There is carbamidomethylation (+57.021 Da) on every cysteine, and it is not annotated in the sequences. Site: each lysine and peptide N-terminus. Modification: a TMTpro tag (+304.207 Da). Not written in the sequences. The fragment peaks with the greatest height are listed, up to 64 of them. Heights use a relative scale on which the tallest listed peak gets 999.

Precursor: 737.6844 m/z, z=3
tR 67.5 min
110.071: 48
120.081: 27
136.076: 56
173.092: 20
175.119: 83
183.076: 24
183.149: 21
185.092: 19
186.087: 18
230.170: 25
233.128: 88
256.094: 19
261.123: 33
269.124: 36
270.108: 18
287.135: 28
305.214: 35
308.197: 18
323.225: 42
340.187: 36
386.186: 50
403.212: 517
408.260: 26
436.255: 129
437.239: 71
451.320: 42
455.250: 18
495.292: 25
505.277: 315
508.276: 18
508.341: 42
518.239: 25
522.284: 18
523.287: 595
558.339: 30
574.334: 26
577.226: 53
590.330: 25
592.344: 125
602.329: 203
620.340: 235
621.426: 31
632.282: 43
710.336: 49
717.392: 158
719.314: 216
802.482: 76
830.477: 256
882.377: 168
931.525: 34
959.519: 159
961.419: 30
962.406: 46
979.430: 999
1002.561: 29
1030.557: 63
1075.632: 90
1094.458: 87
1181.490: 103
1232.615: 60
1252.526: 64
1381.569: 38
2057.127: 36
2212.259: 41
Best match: MSPPLEASDPYSNDPMR (confidence 0.99)
Elemental formula: C88[13C]7H148N22[15N]2O32S2
Theoretical neutral mass: 2210.0308 Da
Precursor error: +0.2 ppm
Matched intensity: 87%
Cleavages seen: 15 of 16
Source protein: Sulfite oxidase, mitochondrial (Suox, Q07116)
Species: Rattus norvegicus
Stretches of unproven order: P15-M16
Fragment matches: immonium Y 136.076 | y1 175.119 | internal-SP 185.092 | internal-PY-CO 233.128 | internal-PY 261.123 | cleaved tag 305.214 | internal-PPL 308.197 | internal-PLE 340.187 | y3-NH3 386.186 | y3 403.212 | a1 408.260 | b1 436.255 | internal-PPLE 437.239 | a2 495.292 | b2-H2O 505.277 | internal-PPLEA 508.276 | y4 518.239 | b2 523.287 | internal-PYSND 577.226 | a3 592.344 | b3-H2O 602.329 | b3 620.340 | y5 632.282 | b4 717.392 | y6 719.314 | a5 802.482 | b5 830.477 | y7 882.377 | a6 931.525 | b6 959.519 | y8-H2O 961.419 | y8-NH3 962.406 | y8 979.430 | a7 1002.561 | b7 1030.557 | y9 1094.458 | y10 1181.490 | b9 1232.615 | y11 1252.526 | y12 1381.569

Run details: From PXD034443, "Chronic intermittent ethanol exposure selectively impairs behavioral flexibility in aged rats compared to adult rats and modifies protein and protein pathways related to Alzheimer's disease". Sample: Rattus norvegicus. Experimental condition: material: hippocampus; time: young adult (8 weeks old at start); tmt mix: ethanol gavage and water gavage rats; fraction: 18. The sample was digested using trypsin. The data come from Q Exactive HF.